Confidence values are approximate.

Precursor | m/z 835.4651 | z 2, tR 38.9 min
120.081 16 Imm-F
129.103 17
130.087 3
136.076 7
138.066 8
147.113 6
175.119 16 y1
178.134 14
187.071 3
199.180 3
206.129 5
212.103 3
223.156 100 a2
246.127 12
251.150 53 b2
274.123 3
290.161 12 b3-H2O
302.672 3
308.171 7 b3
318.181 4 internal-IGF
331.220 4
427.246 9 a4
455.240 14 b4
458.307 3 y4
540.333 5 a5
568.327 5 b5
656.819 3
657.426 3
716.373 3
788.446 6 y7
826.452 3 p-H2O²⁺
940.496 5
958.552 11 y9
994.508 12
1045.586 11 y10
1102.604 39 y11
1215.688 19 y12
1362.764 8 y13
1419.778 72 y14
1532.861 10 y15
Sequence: HIGFLGSGLMAQGIIR
Confidence: near certain
Modified residues: none
Formula: C75H124N22O19S
Precursor error: +1.4 ppm
Share of listed intensity explained: 78%
Cleavages seen: 10 of 15
Source protein: Pyrroline-5-carboxylate reductase (EmuJ_000233100, A0A087W1J1)
Position in protein: 17-32
Species: Echinococcus multilocularis
Order not shown by the fragments: G8-L9, M10-Q12, G13-I15

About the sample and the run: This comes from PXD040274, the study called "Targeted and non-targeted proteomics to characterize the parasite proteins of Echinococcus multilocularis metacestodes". The biological material was derived from Echinococcus multilocularis. Recorded for this sample: material: metacestode vesicle tissue; method: nanoLC C18, Q Exactive, data-dependent label-free. Digestion enzyme: trypsin. Fragmentation used: HCD.